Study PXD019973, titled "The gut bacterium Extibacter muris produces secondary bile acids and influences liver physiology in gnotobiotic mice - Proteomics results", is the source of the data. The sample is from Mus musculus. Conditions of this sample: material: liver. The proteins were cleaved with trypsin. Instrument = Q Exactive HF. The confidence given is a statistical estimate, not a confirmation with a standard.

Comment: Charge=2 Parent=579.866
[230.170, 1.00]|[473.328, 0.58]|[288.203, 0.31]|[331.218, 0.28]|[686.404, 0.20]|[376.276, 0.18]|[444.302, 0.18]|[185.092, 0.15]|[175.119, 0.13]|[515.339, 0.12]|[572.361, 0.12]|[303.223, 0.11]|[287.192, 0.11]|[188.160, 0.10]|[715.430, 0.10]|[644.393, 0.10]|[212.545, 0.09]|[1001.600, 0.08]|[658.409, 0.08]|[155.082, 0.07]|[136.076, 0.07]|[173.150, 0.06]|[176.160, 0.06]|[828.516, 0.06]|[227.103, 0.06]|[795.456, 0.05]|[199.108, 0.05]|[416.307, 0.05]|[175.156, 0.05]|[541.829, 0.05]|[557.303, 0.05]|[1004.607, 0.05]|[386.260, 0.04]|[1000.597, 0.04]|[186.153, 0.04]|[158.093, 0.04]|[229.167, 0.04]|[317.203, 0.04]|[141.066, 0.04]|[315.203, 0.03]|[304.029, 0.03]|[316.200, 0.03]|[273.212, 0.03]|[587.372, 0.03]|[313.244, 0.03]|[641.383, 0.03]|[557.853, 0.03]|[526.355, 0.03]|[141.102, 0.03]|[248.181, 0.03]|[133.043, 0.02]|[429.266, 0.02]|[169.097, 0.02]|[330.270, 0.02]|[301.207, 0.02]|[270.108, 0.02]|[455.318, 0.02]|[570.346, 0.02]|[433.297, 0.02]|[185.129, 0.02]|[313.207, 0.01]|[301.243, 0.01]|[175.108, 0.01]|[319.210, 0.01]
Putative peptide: [+229.1629]-TLAGNPK[+229.1629]
Match confidence: 99%
Other possibilities: n/a
Modified residues: a TMT 6/10/11-plex tag on the N-terminus and a TMT 6/10/11-plex tag on K7
Chemical formula: C46[13C]8H93N11[15N]2O14
Theoretical neutral mass: 1157.7174 Da
Backbone bonds with an ion: 6 of 6
Organism: Mus musculus
Precursor neutral mass: 1157.717 Da
Peaks accounted for: y1 = 376.276, y2 = 473.328, y3 = 587.372, y4 = 644.393, y5 = 715.430, y6 = 828.516, b1 = 331.218, b2 = 444.302, b3 = 515.339, b4 = 572.361, b5 = 686.404, y2-H2O = 455.318, y3-NH3 = 570.346, a1 = 303.223, a2 = 416.307, a5 = 658.409, tag ion = 230.170